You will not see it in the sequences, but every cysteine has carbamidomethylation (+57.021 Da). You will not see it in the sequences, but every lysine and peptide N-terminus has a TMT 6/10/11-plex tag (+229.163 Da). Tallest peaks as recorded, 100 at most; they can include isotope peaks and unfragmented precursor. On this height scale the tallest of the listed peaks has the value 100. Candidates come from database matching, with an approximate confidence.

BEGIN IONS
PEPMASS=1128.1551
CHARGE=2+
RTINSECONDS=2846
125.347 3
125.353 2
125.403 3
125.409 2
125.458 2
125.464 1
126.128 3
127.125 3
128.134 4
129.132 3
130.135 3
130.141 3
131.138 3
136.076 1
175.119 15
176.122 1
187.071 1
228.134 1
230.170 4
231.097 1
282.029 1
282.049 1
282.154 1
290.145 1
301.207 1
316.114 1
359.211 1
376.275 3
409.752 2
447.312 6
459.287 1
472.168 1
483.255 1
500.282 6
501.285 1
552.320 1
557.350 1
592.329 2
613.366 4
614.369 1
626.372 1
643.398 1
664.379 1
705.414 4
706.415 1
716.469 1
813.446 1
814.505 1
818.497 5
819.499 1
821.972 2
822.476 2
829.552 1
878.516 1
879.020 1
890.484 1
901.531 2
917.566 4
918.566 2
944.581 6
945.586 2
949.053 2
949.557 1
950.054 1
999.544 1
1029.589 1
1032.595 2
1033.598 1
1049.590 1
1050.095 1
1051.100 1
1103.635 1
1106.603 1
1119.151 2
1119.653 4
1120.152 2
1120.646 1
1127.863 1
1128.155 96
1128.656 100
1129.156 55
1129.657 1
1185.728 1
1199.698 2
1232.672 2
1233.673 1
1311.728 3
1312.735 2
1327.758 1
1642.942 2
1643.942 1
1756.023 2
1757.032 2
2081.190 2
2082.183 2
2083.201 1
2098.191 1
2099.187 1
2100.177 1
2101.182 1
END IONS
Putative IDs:
1. EKLDQLASVAEIPIDR | 99%
Modifications: only the fixed ones; Calculated mass: 2254.2938 Da; Precursor error: +0.8 ppm; Bond coverage: 11 of 15; Protein's organism: Oceanidesulfovibrio marinus; Order not fixed by the main ion series: Q5-L6, S8-V9, A10-E11, P13-I14
Interpreted peaks: reporter = 126.128, reporter = 127.125, reporter = 128.134, reporter = 129.132, reporter = 130.135, reporter = 130.141, reporter = 131.138, y1 = 175.119, y1+i = 176.122, cleaved tag = 230.170, y2 = 290.145, b1 = 359.211, y4-NH3 = 483.255, y4 = 500.282, y4+i = 501.285, y5 = 613.366, y5+i = 614.369, b2 = 716.469, y7 = 813.446, b11²⁺ = 821.972, b11²⁺+i = 822.476, b3 = 829.552, b12²⁺ = 878.516, b12²⁺+i = 879.020, b4 = 944.581, b4+i = 945.586, y15²⁺ = 949.053, y15²⁺+i = 949.557, y15²⁺+2i = 950.054, y9 = 999.544, precursor-H2O²⁺ = 1119.151, precursor-H2O²⁺+i = 1119.653, precursor-H2O²⁺+2i = 1120.152, precursor-H2O²⁺+3i = 1120.646, precursor²⁺ = 1128.155, precursor²⁺+i = 1128.656, precursor²⁺+2i = 1129.156, precursor²⁺+3i = 1129.657, b6 = 1185.728, y12 = 1311.728, y12+i = 1312.735, b11 = 1642.942, b11+i = 1643.942, b12 = 1756.023, b12+i = 1757.032, b15 = 2081.190, b15+i = 2082.183, b15+2i = 2083.201

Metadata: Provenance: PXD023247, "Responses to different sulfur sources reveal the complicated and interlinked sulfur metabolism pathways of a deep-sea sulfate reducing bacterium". The sample was obtained from Oceanidesulfovibrio marinus. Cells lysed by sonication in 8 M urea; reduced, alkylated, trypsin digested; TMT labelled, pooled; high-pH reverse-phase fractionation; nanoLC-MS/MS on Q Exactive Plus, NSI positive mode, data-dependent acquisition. The sample: run type: fraction series; strain: CS1; material: cells. Cleavage enzyme: trypsin. The instrument was Q Exactive Plus, and the fragmentation method was HCD.